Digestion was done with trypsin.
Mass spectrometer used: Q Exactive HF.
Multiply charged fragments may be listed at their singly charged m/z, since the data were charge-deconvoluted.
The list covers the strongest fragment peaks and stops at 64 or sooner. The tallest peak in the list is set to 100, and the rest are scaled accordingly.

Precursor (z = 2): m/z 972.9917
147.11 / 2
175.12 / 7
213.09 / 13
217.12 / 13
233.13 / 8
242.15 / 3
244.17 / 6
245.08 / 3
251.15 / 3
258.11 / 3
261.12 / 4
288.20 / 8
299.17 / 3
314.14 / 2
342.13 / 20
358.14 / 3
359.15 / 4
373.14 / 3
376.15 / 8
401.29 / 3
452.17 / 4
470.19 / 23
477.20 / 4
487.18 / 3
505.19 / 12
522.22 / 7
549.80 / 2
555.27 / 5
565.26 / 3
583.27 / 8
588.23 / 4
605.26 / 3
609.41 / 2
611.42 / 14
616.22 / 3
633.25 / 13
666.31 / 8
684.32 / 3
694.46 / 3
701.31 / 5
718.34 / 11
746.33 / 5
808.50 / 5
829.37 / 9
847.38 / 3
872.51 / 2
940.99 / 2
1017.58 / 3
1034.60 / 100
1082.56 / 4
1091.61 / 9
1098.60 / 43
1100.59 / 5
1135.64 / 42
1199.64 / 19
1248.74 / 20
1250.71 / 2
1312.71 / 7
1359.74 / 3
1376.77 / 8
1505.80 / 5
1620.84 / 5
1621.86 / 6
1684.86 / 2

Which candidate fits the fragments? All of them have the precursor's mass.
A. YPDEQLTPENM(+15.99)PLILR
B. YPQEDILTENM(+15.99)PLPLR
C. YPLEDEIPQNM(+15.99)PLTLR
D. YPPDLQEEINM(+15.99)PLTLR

A (YPDEQLTPENM(+15.99)PLILR). Count the b and y ions that match: 16 for A, 8 for B, 4 for C and 4 for D.

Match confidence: 99%
Peak annotations: y1 (175.12) | y2 (288.20) | y3 (401.29) | y5 (611.42) | y7 (872.51) | y9 (1098.60) | y9^2 (549.80) | y10 (1199.64) | y11 (1312.71) | y14 (1684.86) | b2 (261.12) | b3 (376.15) | b4 (505.19) | b5 (633.25) | b6 (746.33) | b7 (847.38) | y6-CH4SO (694.46) | y7-CH4SO (808.50) | y9-CH4SO (1034.60) | y10-CH4SO (1135.64) | b3-H2O (358.14) | b4-H2O (487.18) | b5-NH3 (616.22) | b7-H2O (829.37) | a2 (233.13) | a4 (477.20) | a5 (605.26) | a6 (718.34) | precursor-CH4SO^2 (940.99) | int. PDE (342.13) | int. DEQ (373.14) | int. PDEQ (470.19) | int. PDEQLT (684.32)